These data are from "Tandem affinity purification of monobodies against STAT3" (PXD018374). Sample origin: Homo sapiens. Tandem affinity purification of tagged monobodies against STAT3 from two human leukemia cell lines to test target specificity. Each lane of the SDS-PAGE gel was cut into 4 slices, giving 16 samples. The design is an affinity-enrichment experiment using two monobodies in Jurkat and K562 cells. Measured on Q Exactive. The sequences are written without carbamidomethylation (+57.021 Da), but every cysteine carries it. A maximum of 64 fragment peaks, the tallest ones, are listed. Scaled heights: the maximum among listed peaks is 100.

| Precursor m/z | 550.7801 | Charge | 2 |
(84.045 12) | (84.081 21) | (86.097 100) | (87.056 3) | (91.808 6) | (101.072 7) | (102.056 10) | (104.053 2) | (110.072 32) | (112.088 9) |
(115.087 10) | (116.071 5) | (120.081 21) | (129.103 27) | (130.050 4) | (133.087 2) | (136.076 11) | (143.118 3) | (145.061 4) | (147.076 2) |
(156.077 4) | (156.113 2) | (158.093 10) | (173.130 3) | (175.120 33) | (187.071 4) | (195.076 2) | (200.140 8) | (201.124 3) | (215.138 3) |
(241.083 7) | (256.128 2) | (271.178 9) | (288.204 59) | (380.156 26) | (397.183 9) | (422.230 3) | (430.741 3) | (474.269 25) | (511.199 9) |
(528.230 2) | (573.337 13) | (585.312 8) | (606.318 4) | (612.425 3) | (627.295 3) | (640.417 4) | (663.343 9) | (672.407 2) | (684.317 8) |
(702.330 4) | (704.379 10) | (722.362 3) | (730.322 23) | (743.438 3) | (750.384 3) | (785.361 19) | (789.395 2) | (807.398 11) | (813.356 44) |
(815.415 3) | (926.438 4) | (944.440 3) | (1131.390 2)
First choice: (-17.03)-QERMVGELR [99%]
Formula: C45H77N15O15S | Cleavages seen: 7 of 8 | Protein match: Cystatin-M (CST6, Q15828) | Residues: 31-39 | Neutral mass: 1099.546 Da | Order not shown by the fragments: Q1-E2
Assignments: 86.10 immonium L/I | 288.20 y2 | 813.36 b7 | 175.12 y1 | 380.16 b3-NH3 | 474.27 y4 | 785.36 a7 | 573.34 y5 | 84.05 a1 | 102.06 immonium E | 704.38 y6 | 158.09 y1-NH3 | 271.18 y2-NH3 | 511.20 b4-NH3 | 397.18 b3 | 112.09 immonium R-NH3 | 684.32 b6 | 101.07 immonium Q | 241.08 b2 | 926.44 b8 | 187.07 internal GE | 627.30 b5 | 430.74 y7(2+) | 422.23 y7-NH3(2+) | 528.23 b4 | 104.05 immonium M